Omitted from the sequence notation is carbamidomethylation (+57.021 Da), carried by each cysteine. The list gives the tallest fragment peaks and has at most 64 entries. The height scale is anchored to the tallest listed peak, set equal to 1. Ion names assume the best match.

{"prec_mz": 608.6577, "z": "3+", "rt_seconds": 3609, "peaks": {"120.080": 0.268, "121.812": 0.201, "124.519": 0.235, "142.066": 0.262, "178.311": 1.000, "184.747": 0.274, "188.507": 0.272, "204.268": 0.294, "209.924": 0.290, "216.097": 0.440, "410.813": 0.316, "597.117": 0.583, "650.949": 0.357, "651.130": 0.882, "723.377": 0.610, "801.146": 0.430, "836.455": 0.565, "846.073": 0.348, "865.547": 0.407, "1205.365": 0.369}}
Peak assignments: 723.38 is y6; 836.46 is y7; 216.10 is b2; 120.08 is imm(F)
Suggested sequence: SQNTKISTQLDFASKR (60%)
Measured neutral mass: 1822.951 Da

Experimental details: Organism of origin: Homo sapiens. Recorded for this sample: strain: U2OS; material: cells; genotype: HPF1 knockout; treatment: hydrogen peroxide; dose: 2 mM; time: 10 min; extract: whole cell lysate, mono-ADP-ribose peptide enrichment. The enzyme used for digestion was trypsin. MS2 spectra: HCD, acquired on Orbitrap Fusion Lumos.